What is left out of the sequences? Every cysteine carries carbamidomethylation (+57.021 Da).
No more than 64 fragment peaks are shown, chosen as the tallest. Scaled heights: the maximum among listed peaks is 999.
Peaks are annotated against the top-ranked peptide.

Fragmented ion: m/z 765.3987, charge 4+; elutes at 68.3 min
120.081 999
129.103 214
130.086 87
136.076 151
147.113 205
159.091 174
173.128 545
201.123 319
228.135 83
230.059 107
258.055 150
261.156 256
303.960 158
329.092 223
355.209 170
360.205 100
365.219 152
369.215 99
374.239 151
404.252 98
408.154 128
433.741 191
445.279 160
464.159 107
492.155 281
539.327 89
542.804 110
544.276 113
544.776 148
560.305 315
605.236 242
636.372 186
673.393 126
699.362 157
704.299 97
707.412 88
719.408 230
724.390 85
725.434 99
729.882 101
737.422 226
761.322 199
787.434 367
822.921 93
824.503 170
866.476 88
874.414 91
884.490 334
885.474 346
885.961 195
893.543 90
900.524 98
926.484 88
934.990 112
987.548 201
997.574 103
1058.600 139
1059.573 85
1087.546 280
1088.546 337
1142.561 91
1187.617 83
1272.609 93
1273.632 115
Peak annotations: Imm-F at 120.081 | a2+ at 173.128 | y7+ at 787.434 | b2+ at 201.123 | y5+ at 560.305 | y2+ at 261.156 | y1-H2O+ at 129.103 | y1+ at 147.113 | y9+ at 987.548 | y4+ at 445.279 | internal VPPA at 365.219 | y3+ at 374.239 | y10+ at 1058.600 | y6+ at 673.393 | internal PAVT at 369.215 | y8+ at 900.524 | y1-NH3+ at 130.086 | y11+ at 1187.617
Sequences that fit:
#1 TVPPAVTGITFLSGGQSEEEASINLN[Deamidated]AINK - strong, 90%
PTMs: deamidation on N26
Elemental formula: C133H216N34O48
Error: +4.9 ppm
Backbone bonds with an ion: 12 of 29
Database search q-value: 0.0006
Protein: Fructose-bisphosphate aldolase A (ALDOA, P04075)
Location: 260-289
Neutral mass: 3057.566 Da

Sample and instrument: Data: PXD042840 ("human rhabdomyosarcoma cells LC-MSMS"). In terms of species, the sample is from Homo sapiens. Recorded for this sample: run type: blank. For digestion, trypsin was used. Setup: Q Exactive HF, HCD.